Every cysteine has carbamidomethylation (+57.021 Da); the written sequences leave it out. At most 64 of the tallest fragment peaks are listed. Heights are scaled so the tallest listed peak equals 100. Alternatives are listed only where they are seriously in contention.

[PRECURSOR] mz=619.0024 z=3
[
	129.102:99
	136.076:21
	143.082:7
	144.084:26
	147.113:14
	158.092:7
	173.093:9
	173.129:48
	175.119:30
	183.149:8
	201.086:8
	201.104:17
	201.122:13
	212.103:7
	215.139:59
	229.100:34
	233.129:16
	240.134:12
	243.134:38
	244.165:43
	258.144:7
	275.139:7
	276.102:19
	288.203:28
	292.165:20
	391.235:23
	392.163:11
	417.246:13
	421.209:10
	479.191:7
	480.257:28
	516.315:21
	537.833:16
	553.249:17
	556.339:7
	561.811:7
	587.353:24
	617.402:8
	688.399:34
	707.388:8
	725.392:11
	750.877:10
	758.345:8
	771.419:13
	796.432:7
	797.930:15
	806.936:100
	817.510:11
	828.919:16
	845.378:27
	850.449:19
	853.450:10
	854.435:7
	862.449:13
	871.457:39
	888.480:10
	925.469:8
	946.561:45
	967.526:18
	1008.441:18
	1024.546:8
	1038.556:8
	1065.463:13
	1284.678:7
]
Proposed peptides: {"LEATRPLGEAETAVELR": "high"}
PTMs: none; Error: +0.4 ppm; Backbone bonds with an ion: 13 of 16; Source protein: PDZ domain protein (MXAN_6725, Q1CXN1); Location: 143-159; Protein's organism: Myxococcus xanthus; Order not shown by the fragments: T4-R5, P6-L7, G8-E9
Fragment annotation:
m/z 806.936: y15++
m/z 215.139: a2
m/z 871.457: y16++
m/z 243.134: b2
m/z 688.399: y6
m/z 175.119: y1
m/z 288.203: y2
m/z 587.353: y5
m/z 391.235: b7++
m/z 516.315: y4
m/z 967.526: b9
m/z 797.930: y15-H2O++
m/z 862.449: y16-H2O++
m/z 771.419: y14++
m/z 417.246: y3
m/z 888.480: y8
m/z 1038.556: b10
m/z 158.092: y1-NH3
m/z 1284.678: y12

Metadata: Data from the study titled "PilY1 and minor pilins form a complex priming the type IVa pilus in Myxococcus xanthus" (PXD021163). The sample was prepared from Myxococcus xanthus DK 1622. Sample conditions: strain: DK1622 derivative. Proteins were subjected to digestion with trypsin. Acquisition was done on Q Exactive.